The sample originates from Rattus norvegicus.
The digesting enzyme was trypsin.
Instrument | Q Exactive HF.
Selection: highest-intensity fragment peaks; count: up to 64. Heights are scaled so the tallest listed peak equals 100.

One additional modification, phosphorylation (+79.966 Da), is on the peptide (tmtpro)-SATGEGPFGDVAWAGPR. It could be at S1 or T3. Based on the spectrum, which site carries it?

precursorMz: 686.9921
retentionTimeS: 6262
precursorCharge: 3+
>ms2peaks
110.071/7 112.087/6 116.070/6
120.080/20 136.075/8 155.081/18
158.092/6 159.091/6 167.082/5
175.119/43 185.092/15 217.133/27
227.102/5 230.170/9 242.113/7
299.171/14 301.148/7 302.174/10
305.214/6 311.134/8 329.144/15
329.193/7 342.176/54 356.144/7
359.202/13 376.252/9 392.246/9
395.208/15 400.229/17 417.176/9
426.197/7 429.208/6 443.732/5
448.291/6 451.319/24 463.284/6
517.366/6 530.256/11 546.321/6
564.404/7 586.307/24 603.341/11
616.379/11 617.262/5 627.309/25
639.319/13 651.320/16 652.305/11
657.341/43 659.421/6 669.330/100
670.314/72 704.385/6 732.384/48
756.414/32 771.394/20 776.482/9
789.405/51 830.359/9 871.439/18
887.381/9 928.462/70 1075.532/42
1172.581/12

site: T3 | peptide: (tmtpro)-SAT(ph)GEGPFGDVAWAGPR. b1 at 392.246 and b2 at 463.284 can be explained by T3 but not by S1.

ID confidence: near certain, 99%
Ion assignments: 112.087 [R-NH3 immonium], 120.080 [F immonium], 155.081 [int GP], 158.092 [y1-NH3], 159.091 [W immonium], 175.119 [y1], 305.214 [intact tag], 329.193 [y3], 392.246 [b1], 400.229 [y4], 417.176 [int PFGD], 463.284 [b2], 546.321 [b3-H3PO4], 586.307 [y5], 603.341 [b4-H3PO4], 657.341 [y6], 732.384 [b5-H3PO4], 756.414 [y7], 789.405 [b6-H3PO4], 830.359 [b5], 871.439 [y8], 887.381 [b6], 928.462 [y9], 1075.532 [y10], 1172.581 [y11]